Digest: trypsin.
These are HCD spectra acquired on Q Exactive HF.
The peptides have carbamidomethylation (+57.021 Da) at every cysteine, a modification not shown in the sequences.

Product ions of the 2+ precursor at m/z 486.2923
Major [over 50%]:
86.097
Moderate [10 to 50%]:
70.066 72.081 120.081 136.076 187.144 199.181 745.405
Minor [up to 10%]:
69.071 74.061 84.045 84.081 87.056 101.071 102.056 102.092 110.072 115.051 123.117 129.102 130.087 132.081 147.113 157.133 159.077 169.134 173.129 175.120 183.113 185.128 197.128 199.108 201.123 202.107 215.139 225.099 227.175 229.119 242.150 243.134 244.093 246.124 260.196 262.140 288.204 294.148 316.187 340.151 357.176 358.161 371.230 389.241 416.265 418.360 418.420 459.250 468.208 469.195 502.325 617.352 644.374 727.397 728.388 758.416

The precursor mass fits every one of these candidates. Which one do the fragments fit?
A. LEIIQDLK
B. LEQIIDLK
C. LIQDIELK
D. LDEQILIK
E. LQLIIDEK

Candidate C: LIQDIELK. b and y ions matched: 3 for A, 3 for B, 7 for C, 4 for D and 3 for E.

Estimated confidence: very high
Annotation:
| m/z | ion |
|---|---|
| 84.045 | immonium E-18 |
| 84.081 | immonium K-17 |
| 86.097 | immonium L/I |
| 101.071 | immonium Q |
| 102.056 | immonium E |
| 129.102 | y1-18 |
| 130.087 | y1-17 |
| 147.113 | y1 |
| 199.181 | a2 |
| 201.123 | int DI-28 |
| 215.139 | int IE-28 |
| 227.175 | b2 |
| 229.119 | int DI |
| 242.150 | int IQ |
| 243.134 | int IE |
| 244.093 | int QD |
| 260.196 | y2 |
| 340.151 | int DIE-18 |
| 357.176 | int IQD |
| 358.161 | int DIE |
| 371.230 | y3-18 |
| 389.241 | y3 |
| 502.325 | y4 |
| 617.352 | y5 |
| 727.397 | y6-18 |
| 728.388 | y6-17 |
| 745.405 | y6 |